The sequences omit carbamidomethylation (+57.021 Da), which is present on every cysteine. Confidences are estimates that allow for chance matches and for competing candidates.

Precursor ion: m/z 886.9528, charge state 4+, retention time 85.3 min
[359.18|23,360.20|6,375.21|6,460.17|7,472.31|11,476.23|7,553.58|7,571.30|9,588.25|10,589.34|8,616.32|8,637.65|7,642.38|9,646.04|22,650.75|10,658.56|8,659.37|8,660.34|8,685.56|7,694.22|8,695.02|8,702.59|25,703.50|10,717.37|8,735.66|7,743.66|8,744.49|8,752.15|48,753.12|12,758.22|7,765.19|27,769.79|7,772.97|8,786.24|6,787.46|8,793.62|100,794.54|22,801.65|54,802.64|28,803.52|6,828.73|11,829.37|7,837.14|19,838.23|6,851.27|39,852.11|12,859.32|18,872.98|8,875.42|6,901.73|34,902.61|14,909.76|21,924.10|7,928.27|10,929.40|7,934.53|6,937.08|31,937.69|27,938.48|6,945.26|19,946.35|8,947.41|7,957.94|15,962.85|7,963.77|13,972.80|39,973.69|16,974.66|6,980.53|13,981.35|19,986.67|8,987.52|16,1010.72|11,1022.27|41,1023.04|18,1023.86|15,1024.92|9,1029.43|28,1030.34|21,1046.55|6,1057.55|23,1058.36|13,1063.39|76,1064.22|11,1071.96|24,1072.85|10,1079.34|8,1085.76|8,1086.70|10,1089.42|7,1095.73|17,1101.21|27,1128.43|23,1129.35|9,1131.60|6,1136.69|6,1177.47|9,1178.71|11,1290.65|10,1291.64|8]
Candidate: NMITGAAQM(ox)DGAILVVAATDGPMPQTHEHVLLAR, probability 0.80 or NM(ox)ITGAAQMDGAILVVAATDGPMPQTHEHVLLAR, probability 0.15
These differ only in where the modification sits.
From protein: Elongation factor Tu (tuf, U1G9Y4)
Protein positions: 93-126
Neutral mass: 3543.782 Da
Ion assignments (first sequence): 359.18 is y3 or b3 | 460.17 is b4 | 472.31 is y4 | 571.30 is y5 | 588.25 is b6 | 787.46 is b8 | 793.62 is y14^2 | 801.65 is b16^2 | 837.14 is b17^2 | 851.27 is y15^2 | 901.73 is y16^2 | 934.53 is b9 | 937.08 is y17^2 | 972.80 is y18^2 | 980.53 is b20^2 | 1022.27 is y19^2 | 1029.43 is y30^3 | 1057.55 is b22^2 or y9-H2O | 1089.42 is b11-NH3 | 1128.43 is y21^2 | 1177.47 is b12 | 1290.65 is b13 | 1291.64 is b13 13C

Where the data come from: Organism: Cutibacterium granulosum DSM 20700. The digest was prepared with trypsin. For these measurements the instrument was Orbitrap Fusion Lumos and fragmentation was done by CID. Fragment tolerance: 0.5 m/z.